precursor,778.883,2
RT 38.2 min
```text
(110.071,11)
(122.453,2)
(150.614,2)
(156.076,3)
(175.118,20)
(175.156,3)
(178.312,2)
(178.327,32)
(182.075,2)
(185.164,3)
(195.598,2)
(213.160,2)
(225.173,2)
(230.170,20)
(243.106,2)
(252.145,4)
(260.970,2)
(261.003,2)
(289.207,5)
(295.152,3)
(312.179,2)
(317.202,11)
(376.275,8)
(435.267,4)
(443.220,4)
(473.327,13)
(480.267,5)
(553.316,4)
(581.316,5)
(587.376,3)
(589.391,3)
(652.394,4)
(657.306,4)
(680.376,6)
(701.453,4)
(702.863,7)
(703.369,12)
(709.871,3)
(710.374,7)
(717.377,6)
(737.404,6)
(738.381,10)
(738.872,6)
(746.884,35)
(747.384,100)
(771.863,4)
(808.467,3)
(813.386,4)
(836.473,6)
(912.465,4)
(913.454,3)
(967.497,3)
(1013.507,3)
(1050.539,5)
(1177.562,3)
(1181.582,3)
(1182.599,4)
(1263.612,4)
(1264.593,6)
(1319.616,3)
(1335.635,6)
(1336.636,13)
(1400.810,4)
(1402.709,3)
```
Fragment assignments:
175.118  y1 +R
312.179  y2 +H
443.220  y3 +M
317.202  b1 +[+229.1629]-S
480.267  b2 +Y
581.316  b3 +T
680.376  b4 +V
737.404  b5 +G
836.473  b6 +V
295.152  y2-17
813.386  y7-64
1013.507  y9-64
289.207  a1
553.316  a3
746.884  p-64(2+)
110.071  immonium H
230.170  whole tag
Suggested sequence: [+229.1629]-SYTVGVMM[+15.9949]MHR
Estimated probability: 75%
Not ruled out: [+229.1629]-SYTVGVM[+15.9949]MMHR (confidence 20%)
Protein: Serpin H1 (SERPINH1, P50454); Neutral mass: 1555.751 Da

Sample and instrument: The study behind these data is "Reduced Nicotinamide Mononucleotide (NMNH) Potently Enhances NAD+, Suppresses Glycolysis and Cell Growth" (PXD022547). Species sampled: Homo sapiens. Sample conditions: material: cultured cells. The digest was prepared with trypsin. MS2 spectra: HCD, acquired on Orbitrap Fusion Lumos.